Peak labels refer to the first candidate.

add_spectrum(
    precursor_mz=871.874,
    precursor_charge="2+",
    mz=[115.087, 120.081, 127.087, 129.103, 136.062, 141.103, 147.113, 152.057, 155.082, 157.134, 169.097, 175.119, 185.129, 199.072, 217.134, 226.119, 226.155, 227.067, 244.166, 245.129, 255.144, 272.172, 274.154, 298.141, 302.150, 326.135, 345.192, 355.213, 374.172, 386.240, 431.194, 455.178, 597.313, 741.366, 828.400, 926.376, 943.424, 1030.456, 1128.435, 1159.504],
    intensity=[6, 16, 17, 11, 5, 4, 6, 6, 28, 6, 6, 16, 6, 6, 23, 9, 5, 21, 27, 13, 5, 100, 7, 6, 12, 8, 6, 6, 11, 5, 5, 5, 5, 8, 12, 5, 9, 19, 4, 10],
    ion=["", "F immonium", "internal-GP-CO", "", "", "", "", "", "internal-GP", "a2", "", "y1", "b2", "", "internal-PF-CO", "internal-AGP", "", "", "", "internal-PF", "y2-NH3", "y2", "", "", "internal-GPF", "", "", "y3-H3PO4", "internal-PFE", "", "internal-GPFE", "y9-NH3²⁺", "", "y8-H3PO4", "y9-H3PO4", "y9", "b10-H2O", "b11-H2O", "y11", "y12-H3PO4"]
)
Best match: LAGPFESDSGSGNAT[+79.9663]PR (confidence 98%)
Modified residues: phosphorylation on T15; Formula: C69H108N21O30P; Monoisotopic mass: 1741.7309 Da; Explained intensity: 72%; Bonds covered: 5 of 16; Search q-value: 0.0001; From protein: Uncharacterized protein (NCU04227, Q1K6U6); Residues: 18-34; Organism: Neurospora crassa; Observed mass: 1741.733 Da

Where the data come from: The sample was prepared from Neurospora crassa. Protein digestion was performed with trypsin. The instrument in this experiment was Q Exactive.